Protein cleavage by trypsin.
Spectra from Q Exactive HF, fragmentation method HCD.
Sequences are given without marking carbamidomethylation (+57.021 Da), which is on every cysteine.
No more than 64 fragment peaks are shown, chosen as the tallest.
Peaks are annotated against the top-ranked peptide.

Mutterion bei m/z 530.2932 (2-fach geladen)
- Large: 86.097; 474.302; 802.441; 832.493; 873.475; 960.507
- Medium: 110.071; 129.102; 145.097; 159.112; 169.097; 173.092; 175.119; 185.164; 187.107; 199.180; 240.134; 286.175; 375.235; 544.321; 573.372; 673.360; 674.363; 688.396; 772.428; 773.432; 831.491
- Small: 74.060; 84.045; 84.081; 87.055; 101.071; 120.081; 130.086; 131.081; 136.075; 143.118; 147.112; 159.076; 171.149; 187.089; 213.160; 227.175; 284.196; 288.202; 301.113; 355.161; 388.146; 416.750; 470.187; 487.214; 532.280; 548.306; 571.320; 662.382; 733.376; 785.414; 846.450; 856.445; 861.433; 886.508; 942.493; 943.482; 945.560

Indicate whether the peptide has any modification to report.
Nope.

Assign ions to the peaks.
[(86.097, "immonium L/I"), (87.055, "immonium N"), (131.081, "internal-SA-CO"), (159.076, "internal-SA"), (159.112, "a2"), (169.097, "b2-H2O"), (175.119, "y1"), (187.107, "b2"), (240.134, "b3-H2O"), (288.202, "y2"), (301.113, "internal-AND"), (355.161, "b4-NH3"), (375.235, "y3"), (388.146, "internal-SAND"), (470.187, "b5-NH3"), (474.302, "y4"), (487.214, "b5"), (573.372, "y5"), (688.396, "y6"), (785.414, "y7-NH3"), (802.441, "y7"), (856.445, "y8-NH3"), (873.475, "y8"), (942.493, "y9-H2O"), (943.482, "y9-NH3"), (960.507, "y9")]

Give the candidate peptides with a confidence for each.
VSANDVVSIR (prob. 0.99)
Apparently also in the isolation window: TAIVEGLAQR [z=2] - b2 173.092, b3 286.175, y5 544.321, y6 673.360, y7 772.428